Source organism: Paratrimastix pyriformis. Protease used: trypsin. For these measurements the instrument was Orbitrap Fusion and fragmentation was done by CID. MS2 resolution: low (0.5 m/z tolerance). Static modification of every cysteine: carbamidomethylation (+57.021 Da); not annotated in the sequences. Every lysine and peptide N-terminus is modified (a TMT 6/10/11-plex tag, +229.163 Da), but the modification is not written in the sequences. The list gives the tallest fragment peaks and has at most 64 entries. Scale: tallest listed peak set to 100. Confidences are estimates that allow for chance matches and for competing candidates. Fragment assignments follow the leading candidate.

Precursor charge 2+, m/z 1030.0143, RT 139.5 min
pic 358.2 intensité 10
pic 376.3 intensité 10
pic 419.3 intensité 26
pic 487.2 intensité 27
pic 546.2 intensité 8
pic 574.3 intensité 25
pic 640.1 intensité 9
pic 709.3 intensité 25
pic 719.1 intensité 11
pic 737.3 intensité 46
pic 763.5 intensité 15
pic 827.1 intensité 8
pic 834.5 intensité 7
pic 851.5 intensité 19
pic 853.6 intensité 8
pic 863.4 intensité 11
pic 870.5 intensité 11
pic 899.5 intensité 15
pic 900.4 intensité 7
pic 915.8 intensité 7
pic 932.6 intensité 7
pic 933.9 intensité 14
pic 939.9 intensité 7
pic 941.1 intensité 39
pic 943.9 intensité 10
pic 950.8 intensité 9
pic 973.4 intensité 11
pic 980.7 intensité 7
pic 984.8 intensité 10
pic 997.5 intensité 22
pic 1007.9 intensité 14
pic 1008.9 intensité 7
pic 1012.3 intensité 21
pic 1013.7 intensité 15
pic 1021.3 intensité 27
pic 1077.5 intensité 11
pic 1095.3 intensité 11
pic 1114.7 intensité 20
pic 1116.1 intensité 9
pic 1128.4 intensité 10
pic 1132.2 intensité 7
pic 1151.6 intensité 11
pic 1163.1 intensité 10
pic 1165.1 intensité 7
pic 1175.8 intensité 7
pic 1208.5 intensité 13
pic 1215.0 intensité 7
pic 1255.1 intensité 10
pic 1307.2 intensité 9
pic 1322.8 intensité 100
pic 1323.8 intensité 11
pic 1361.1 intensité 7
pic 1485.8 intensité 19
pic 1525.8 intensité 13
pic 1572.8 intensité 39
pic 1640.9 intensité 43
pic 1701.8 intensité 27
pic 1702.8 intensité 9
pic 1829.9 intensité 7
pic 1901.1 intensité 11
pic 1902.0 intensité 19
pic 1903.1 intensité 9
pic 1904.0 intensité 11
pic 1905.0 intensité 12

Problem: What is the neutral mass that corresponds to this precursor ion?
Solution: Computed: 2058.014 Da. Method: (m/z − 1.00728) × 2.

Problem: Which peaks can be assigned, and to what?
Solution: y3 +MLR (419.3), y7 (851.5), y11 (1322.8), y12 +Y (1485.8), y13 +S (1572.8), y14 +E (1701.8), b1 +Q (358.2), b2 +E (487.2), b3 +S (574.3), b4 +Y (737.3), b7 +PCT (1095.3), b8 +I (1208.5), b11 +AFV (1525.8), b12 +D (1640.9), y6-NH3 (763.5), b7-H2O (1077.5), a3 (546.2), a4 (709.3), parent-H2O 2+ (1021.3), y11 isotope (1323.8), y14 isotope (1702.8)

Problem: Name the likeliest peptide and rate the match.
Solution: QESYPCTIAFVDMLR [firm]